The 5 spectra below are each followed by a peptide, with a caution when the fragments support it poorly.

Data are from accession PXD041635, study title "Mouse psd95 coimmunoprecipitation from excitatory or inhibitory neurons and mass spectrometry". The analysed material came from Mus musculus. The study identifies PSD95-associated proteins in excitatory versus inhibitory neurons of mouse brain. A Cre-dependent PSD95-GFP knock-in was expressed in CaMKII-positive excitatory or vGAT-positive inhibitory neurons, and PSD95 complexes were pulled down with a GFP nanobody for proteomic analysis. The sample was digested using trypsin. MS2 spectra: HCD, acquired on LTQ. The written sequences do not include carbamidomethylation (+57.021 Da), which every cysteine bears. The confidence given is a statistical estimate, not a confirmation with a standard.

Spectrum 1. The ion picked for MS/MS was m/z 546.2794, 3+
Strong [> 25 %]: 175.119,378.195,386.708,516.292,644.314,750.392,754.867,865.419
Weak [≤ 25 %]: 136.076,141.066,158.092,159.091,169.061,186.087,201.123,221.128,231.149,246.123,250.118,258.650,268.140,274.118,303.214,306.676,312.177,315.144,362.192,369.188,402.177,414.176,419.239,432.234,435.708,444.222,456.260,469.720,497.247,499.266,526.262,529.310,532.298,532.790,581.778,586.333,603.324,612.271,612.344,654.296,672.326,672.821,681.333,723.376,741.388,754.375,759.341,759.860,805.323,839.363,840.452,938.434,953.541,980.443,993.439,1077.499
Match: KFQRPN[Deamidated]DFSPPFR
Chance of being right: 98%
Runners-up: none close
Modifications: deamidation on N6
Precursor mass error: +0.4 ppm
Explained intensity: 55%
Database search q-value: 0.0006
Order taken from the database: Q3-R4, P11-F12
Fragment assignments: 175.119 -> y_1, 419.239 -> y_3, 516.292 -> y_4, 258.650 -> y_4^2+, 603.324 -> y_5, 750.392 -> y_6, 865.419 -> y_7, 980.443 -> y_8, 1077.499 -> y_9, 681.333 -> y_11^2+, 754.867 -> y_12^2+, 386.708 -> b_6^2+, 444.222 -> b_7^2+, 158.092 -> y_1-17, 499.266 -> y_4-17, 672.326 -> y_11-18^2+, 672.821 -> y_11-17^2+, 378.195 -> b_6-17^2+, 435.708 -> b_7-17^2+, 369.188 -> internal RPN[Deamidated], 432.234 -> internal FQR, 497.247 -> internal QRPN[Deamidated]

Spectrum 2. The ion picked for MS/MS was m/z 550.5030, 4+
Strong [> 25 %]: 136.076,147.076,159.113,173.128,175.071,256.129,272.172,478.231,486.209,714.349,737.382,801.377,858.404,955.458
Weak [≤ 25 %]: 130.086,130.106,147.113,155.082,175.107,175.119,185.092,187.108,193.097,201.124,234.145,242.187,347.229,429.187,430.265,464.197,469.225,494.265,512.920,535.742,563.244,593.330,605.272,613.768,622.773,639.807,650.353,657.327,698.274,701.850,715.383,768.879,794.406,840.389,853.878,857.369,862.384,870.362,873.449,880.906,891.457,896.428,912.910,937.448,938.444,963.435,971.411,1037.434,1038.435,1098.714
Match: SSVTTAGHHHNN[Deamidated]PGSGYM[Oxidation]LSK
Chance of being right: 65%
Runners-up: SSVTTAGHHHN[Deamidated]NPGSGYM[Oxidation]LSK (confidence 30%)
The site of the modification is ambiguous.
Fragment assignments (first sequence): 147.113 -> y_1, 234.145 -> y_2, 347.229 -> y_3, 494.265 -> y_4, 657.327 -> y_5, 714.349 -> y_6, 801.377 -> y_7, 858.404 -> y_8, 955.458 -> y_9, 478.231 -> y_9^2+, 535.742 -> y_10^2+, 862.384 -> y_16^2+, 912.910 -> y_17^2+, 963.435 -> y_18^2+, 175.071 -> b_2, 622.773 -> b_12^2+, 130.086 -> y_1-17, 430.265 -> y_4-64, 593.330 -> y_5-64, 650.353 -> y_6-64, 737.382 -> y_7-64, 794.406 -> y_8-64, 840.389 -> y_8-18, 891.457 -> y_9-64, 937.448 -> y_9-18, 469.225 -> y_9-18^2+, 853.878 -> y_16-17^2+, 880.906 -> y_17-64^2+, 256.129 -> b_3-18, 613.768 -> b_12-18^2+, 147.076 -> a_2, 155.082 -> internal PG, 159.113 -> internal SV-28, 173.128 -> internal VT-28, 187.108 -> internal SV, 201.124 -> internal VT, 136.076 -> Y immonium

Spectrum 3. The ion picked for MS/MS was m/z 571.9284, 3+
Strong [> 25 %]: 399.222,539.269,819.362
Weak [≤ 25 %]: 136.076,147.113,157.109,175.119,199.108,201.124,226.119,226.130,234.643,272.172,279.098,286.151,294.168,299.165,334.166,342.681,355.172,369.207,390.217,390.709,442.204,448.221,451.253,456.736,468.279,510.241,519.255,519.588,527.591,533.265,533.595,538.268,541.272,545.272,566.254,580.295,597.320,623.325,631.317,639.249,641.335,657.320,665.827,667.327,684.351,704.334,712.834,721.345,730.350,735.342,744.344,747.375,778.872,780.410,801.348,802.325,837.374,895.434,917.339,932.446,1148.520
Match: RES[Phospho]SVYDISEHRR
Chance of being right: 98%
Runners-up: none close
Modifications: phosphorylation on S3
Precursor mass error: +0.1 ppm
Explained intensity: 80%
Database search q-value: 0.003
Order taken from the database: R1-E2, S4-V5, H11-R12
Fragment assignments: 175.119 -> y_1, 468.279 -> y_3, 234.643 -> y_3^2+, 597.320 -> y_4, 299.165 -> y_4^2+, 684.351 -> y_5, 342.681 -> y_5^2+, 399.222 -> y_6^2+, 456.736 -> y_7^2+, 538.268 -> y_8^2+, 631.317 -> y_10^2+, 286.151 -> b_2, 639.249 -> b_5, 917.339 -> b_7, 157.109 -> y_1-18, 451.253 -> y_3-17, 226.130 -> y_3-17^2+, 580.295 -> y_4-17, 667.327 -> y_5-17, 334.166 -> y_5-17^2+, 780.410 -> y_6-17, 390.217 -> y_6-18^2+, 390.709 -> y_6-17^2+, 895.434 -> y_7-17, 448.221 -> y_7-17^2+, 665.827 -> y_11-98^2+, 730.350 -> y_12-98^2+, 355.172 -> b_3-98, 442.204 -> b_4-98, 541.272 -> b_5-98, 704.334 -> b_6-98, 819.362 -> b_7-98, 932.446 -> b_8-98, 510.241 -> b_9-98^2+, 1148.520 -> b_10-98, 721.345 -> b_12-98^2+, 539.269 -> p-98^3+, 566.254 -> p-17^3+, 201.124 -> internal IS, 279.098 -> internal YD, 294.168 -> internal HR, 136.076 -> Y immonium

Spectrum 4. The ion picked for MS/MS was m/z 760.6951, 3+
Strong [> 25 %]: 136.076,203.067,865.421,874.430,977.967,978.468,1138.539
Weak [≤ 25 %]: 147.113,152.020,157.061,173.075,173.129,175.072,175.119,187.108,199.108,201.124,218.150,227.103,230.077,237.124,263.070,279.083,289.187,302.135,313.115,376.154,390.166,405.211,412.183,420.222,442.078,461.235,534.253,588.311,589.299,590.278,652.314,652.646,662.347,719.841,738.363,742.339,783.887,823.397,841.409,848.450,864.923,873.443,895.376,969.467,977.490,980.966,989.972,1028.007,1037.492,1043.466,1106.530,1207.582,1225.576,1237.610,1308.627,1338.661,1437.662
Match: SDVSDISTHTVTYGNIEGN[Deamidated]AAK
Chance of being right: 95%
Runners-up: none close
Modifications: deamidation on N19
Precursor mass error: +3.6 ppm
Explained intensity: 33%
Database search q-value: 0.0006
Order taken from the database: S1-D2, S4-T8, G14-I16, G18-N19
Fragment assignments: 147.113 -> y_1, 218.150 -> y_2, 289.187 -> y_3, 461.235 -> y_5, 590.278 -> y_6, 874.430 -> y_9, 1037.492 -> y_10, 1138.539 -> y_11, 1237.610 -> y_12, 1338.661 -> y_13, 738.363 -> y_14^2+, 989.972 -> y_19^2+, 203.067 -> b_2, 302.135 -> b_3, 1043.466 -> b_10, 201.124 -> y_2-17, 823.397 -> y_16-18^2+, 980.966 -> y_19-18^2+, 1225.576 -> b_12-18, 175.072 -> a_2, 136.076 -> Y immonium

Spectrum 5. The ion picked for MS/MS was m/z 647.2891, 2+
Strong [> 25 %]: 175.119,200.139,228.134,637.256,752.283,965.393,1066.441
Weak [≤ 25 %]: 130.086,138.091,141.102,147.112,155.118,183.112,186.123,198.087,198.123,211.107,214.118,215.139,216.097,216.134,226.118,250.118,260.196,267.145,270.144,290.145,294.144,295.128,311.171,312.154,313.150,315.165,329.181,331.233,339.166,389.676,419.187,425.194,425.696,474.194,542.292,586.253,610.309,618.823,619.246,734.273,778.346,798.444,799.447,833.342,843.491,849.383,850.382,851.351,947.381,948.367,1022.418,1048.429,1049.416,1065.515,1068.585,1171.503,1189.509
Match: NLTNVDW[Dioxidation]EDR
Chance of being right: 90%
Runners-up: none close
Modifications: dioxidation on W7
Precursor mass error: +0.3 ppm
Explained intensity: 77%
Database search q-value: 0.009
Order taken from the database: N1-L2
Fragment assignments: 175.119 -> y_1, 290.145 -> y_2, 419.187 -> y_3, 637.256 -> y_4, 752.283 -> y_5, 851.351 -> y_6, 965.393 -> y_7, 1066.441 -> y_8, 228.134 -> b_2, 329.181 -> b_3, 542.292 -> b_5, 619.246 -> y_4-18, 734.273 -> y_5-18, 833.342 -> y_6-18, 947.381 -> y_7-18, 948.367 -> y_7-17, 474.194 -> y_7-18^2+, 1048.429 -> y_8-18, 1049.416 -> y_8-17, 211.107 -> b_2-17, 311.171 -> b_3-18, 312.154 -> b_3-17, 200.139 -> a_2, 186.123 -> internal NV-28, 198.087 -> internal TN-18, 214.118 -> internal NV, 215.139 -> internal LT, 216.097 -> internal TN, 315.165 -> internal TNV